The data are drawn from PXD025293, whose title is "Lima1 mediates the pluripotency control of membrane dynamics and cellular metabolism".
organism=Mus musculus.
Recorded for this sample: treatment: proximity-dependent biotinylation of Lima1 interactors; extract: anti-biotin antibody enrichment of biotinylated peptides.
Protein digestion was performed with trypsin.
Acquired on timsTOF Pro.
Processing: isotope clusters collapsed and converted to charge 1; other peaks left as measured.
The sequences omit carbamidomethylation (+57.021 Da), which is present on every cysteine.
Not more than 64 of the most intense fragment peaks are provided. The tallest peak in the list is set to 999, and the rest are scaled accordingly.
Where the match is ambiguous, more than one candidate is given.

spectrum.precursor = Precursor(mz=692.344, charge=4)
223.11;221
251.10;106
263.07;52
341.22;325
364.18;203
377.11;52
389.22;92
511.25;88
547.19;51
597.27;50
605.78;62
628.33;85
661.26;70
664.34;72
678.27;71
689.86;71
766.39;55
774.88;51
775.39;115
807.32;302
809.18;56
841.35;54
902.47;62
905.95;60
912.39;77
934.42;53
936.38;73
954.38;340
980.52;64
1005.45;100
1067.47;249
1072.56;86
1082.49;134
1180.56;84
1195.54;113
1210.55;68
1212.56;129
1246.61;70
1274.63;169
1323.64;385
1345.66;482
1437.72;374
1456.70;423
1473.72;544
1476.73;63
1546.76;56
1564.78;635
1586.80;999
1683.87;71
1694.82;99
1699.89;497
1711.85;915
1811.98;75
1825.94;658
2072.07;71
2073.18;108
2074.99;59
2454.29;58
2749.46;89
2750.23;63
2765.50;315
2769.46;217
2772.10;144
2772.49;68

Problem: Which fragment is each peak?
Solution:
ion	m/z
y3 +PPK	341.22
y7	902.47
y9 +GI	1072.56
y11 +SD	1274.63
y12 +A	1345.66
y13 +Q	1473.72
y14 +L	1586.80
y15 +L	1699.89
y17 2+ +FL	980.52
b2 +M(+15.99)D	263.07
b3 +N	377.11
b6 +STI	678.27
b7 +E	807.32
b8 +F	954.38
b9 +L	1067.47
b10 +L	1180.56
y12-H2O 2+	664.34
y13-NH3	1456.70
y18-NH3	2072.07
b5-H2O	547.19
b8-H2O	936.38

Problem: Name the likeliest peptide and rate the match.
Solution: M(+15.99)DNSTIEFLLLQASDGIHHWTPPK
Chance of being right: 99%

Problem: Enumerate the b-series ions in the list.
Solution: b2, b3, b6, b7, b8, b9 and b10.

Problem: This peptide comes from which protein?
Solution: Bis(5'-nucleosyl)-tetraphosphatase [asymmetrical] (Nudt2, P56380), residues 19 to 42.

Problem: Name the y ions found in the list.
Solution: y3, y7, y9, y11, y12, y13, y14, y15 and y17.